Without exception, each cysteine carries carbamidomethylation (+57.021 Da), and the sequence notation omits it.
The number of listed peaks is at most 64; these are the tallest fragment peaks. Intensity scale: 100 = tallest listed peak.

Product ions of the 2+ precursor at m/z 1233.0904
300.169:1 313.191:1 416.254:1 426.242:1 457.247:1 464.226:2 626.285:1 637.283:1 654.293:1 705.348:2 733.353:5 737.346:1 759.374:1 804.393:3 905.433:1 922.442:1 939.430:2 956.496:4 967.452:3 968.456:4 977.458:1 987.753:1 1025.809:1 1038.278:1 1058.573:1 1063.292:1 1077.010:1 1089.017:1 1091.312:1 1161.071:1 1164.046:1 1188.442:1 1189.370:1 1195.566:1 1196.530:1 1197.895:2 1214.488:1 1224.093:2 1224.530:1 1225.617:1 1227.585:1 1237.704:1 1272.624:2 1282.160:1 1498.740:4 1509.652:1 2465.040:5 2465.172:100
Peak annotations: 2465.172: prec, 733.353: b8, 1498.740: y12, 968.456: y16-17^2, 956.496: y7, 804.393: b9, 967.452: b10, 1272.624: y10, 939.430: y15-18^2, 1224.093: prec-18^2, 416.254: y3
Peptide call: ALEAAGGYAYPESQTPWQEIQR, probability 0.90
Error: +0.1 ppm; Explained intensity: 72%; Backbone bonds with an ion: 6 of 21; Organism: Caulobacter vibrioides

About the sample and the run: The sample comes from Caulobacter vibrioides NA1000. Sample details: strain: NA1000; material: whole cells. Proteolytic enzyme: trypsin. Instrument = timsTOF Pro.